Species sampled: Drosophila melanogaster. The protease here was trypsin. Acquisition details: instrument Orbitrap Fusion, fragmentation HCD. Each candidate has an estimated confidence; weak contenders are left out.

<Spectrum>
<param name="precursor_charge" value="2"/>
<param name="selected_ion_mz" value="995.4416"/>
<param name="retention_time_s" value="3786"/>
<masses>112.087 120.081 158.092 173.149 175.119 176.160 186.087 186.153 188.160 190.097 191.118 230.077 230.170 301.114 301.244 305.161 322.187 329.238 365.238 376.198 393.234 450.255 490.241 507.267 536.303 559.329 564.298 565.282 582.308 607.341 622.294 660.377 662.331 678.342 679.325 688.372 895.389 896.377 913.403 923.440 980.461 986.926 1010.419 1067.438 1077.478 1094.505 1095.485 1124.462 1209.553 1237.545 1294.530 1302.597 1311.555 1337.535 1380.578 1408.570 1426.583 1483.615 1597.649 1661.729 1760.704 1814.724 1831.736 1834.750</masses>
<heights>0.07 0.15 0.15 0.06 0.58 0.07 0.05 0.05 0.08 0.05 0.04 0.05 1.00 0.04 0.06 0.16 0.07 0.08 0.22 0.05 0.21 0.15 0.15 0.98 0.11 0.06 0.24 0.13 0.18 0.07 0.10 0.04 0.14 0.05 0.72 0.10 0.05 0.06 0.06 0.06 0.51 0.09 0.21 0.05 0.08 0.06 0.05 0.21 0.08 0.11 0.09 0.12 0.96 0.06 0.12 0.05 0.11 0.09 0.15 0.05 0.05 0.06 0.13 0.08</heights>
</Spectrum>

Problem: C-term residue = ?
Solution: Arginine, written R.

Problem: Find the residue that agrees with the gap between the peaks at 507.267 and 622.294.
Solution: Delta = 115.027; match: aspartate (D) (residue mass 115.027).

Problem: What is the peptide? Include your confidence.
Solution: [+229.1629]-YGNN[+0.9840]GC[+57.0215]NGGLMDNAFR
Reliability: confident
Not ruled out: none found

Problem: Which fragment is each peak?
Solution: immonium R-NH3 112.09, immonium F 120.08, y(1)-NH3+ 158.09, y(1)+ 175.12, int. NA 186.09, int. NN[+0.9840] 230.08, tag ion 230.17, int. DNA 301.11, y(2)-NH3+ 305.16, y(2)+ 322.19, a(1)+ 365.24, y(3)-NH3+ 376.20, b(1)+ 393.23, b(2)+ 450.26, y(4)-NH3+ 490.24, y(4)+ 507.27, a(3)+ 536.30, b(3)+ 564.30, y(5)+ 622.29, b(4)+ 679.33, b(6)+ 896.38, y(8)+ 923.44, y(9)+ 980.46, precursor-NH3++ 986.93, b(7)+ 1010.42, b(8)+ 1067.44, y(10)-NH3+ 1077.48, y(10)+ 1094.51, b(9)+ 1124.46, a(10)+ 1209.55, b(10)+ 1237.55, y(12)-NH3+ 1294.53, y(12)+ 1311.56, y(13)-H2O+ 1408.57, y(13)+ 1426.58, b(12)+ 1483.62, b(13)+ 1597.65

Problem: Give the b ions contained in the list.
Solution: b1, b2, b3, b4, b6, b7, b8, b9, b10, b12 and b13.

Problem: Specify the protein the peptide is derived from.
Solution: Cathepsin L1 (CtsL1, Q95029), residues 213 to 228 (shared; other genes: 1).

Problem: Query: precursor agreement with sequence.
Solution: The calculated m/z is 995.4409, so the error is +0.7 ppm.